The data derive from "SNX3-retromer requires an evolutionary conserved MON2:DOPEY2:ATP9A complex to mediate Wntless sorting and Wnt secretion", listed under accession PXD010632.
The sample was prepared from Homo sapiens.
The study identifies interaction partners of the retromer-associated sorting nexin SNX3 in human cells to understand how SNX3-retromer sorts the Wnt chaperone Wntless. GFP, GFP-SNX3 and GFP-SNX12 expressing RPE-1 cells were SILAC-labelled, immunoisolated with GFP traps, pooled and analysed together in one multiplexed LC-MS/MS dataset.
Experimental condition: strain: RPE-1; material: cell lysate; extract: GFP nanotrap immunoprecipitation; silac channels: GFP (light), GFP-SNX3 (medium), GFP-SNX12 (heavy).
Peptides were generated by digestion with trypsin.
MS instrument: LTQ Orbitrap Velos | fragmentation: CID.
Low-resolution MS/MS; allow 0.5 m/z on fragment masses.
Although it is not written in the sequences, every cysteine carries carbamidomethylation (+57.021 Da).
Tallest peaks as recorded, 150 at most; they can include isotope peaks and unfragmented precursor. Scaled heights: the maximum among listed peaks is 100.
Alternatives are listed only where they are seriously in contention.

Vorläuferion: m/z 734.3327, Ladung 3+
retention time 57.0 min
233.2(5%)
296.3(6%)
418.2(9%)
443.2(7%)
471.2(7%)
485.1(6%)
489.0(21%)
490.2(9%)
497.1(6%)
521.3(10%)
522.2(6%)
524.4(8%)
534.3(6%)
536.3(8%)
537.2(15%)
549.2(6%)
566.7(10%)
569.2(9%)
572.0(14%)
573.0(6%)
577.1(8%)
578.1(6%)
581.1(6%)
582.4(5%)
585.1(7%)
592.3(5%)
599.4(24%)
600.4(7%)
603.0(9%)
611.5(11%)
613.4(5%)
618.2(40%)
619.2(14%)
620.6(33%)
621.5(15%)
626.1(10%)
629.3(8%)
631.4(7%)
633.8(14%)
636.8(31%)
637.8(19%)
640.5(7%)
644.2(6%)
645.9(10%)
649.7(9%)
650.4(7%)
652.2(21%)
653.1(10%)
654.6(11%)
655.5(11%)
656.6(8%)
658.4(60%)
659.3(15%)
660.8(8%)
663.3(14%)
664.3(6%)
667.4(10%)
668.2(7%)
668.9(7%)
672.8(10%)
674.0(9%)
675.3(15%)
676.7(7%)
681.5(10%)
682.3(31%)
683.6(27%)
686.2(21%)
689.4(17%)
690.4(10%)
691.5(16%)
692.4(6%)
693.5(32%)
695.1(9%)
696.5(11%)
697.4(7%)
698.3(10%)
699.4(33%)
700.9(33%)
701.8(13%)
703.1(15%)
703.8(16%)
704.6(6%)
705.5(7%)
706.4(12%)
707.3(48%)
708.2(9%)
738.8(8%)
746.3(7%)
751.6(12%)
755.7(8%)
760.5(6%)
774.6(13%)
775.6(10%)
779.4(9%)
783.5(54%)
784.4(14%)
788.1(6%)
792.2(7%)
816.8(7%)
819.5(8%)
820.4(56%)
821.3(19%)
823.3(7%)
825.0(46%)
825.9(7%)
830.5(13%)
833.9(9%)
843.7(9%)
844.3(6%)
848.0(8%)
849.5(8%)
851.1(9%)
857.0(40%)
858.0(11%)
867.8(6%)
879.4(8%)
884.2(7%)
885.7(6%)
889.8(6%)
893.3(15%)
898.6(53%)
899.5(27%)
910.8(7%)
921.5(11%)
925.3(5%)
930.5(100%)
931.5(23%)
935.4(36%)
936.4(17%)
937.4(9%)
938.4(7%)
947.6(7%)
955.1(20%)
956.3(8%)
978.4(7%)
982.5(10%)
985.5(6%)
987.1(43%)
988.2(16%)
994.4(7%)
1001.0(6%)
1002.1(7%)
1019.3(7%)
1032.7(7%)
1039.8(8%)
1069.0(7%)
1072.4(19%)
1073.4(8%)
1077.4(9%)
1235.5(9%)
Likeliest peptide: EVIFM(+15.99)SDKYHDSDEATAAR - 0.99
Bonds covered: 10 of 18; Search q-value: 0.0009; Protein: Deoxycytidylate deaminase (DCTD, P32321); Residues: 124-142; Species: Homo sapiens; Order not fixed by the main ion series: E1-V2, F4-M5, S6-D7, S12-D13, E14-A15, T16-R19
Fragment assignments: 930.5 [y16 2+], 658.4 [y17 3+], 820.4 [y8], 783.5 [y14 2+], 987.1 [y17 2+], 618.2 [y6 or y11 2+], 857.0 [y15 2+ or b14 2+], 935.4 [y9], 620.6 [y16 3+], 682.3 [y12 2+], 489.0 [y5 or b4], 821.3 [y8 iso1], 1072.4 [y10], 936.4 [y9 iso1], 691.5 [b11 2+ or y18 3+], 633.8 [b10 2+], 1235.5 [y11], 418.2 [y4], 1073.4 [y10 iso1], 792.2 [b13 2+]